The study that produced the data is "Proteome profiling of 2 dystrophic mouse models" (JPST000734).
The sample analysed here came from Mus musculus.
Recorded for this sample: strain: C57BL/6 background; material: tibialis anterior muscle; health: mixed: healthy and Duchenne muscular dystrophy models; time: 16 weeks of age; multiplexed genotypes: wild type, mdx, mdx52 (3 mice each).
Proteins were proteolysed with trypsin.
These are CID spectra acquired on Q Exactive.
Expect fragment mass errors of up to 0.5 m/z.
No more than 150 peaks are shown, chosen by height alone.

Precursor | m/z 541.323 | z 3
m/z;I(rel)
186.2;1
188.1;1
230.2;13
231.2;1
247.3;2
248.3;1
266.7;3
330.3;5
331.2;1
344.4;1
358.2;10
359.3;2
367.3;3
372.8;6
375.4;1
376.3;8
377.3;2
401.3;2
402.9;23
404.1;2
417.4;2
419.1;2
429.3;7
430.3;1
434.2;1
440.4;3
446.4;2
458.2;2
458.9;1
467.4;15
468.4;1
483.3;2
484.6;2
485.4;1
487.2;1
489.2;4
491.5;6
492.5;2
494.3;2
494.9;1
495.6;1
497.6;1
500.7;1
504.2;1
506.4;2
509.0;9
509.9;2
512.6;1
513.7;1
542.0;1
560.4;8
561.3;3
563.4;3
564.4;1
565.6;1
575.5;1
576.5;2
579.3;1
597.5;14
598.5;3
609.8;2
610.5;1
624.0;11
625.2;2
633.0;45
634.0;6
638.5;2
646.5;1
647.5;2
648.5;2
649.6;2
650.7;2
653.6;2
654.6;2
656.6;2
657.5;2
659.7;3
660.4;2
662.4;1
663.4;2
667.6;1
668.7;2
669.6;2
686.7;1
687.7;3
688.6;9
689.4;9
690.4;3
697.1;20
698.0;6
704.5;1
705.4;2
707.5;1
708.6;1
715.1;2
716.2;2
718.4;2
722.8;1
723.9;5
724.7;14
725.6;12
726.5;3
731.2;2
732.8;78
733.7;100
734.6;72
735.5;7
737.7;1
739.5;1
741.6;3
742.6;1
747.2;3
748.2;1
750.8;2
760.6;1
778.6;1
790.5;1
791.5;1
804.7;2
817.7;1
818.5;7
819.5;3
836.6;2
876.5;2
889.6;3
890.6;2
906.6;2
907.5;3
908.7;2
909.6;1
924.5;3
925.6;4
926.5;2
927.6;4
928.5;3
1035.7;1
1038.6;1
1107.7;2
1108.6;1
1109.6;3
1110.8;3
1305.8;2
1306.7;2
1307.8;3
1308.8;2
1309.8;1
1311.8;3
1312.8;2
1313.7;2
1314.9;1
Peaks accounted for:
ion	m/z
y1	376.3
y2	733.7
y2²⁺	367.3
y3²⁺	402.9
y4²⁺	467.4
y6²⁺	597.5
y7²⁺	633.0
b1	358.2
b2	429.3
b3	560.4
b4	689.4
b5	818.5
b6	889.6
a1	330.3
b7²⁺ or y7-H2O²⁺	624.0
b1 isotope	359.3
y1 isotope	377.3
b2 isotope	430.3
b3 isotope	561.3
b4 isotope	690.4
b5 isotope	819.5
Call: [TMT6plex]-QAMEEAK[TMT6plex]K[TMT6plex] (almost certain)
Mods: a TMT 6/10/11-plex tag on the N-terminus, a TMT 6/10/11-plex tag on K7 and a TMT 6/10/11-plex tag on K8
Molecular formula: C62[13C]12H127N14[15N]3O20S
Monoisotopic mass: 1620.9478 Da
Explained intensity: 37%
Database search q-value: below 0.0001
Protein's organism: Mus musculus
Order taken from the database: none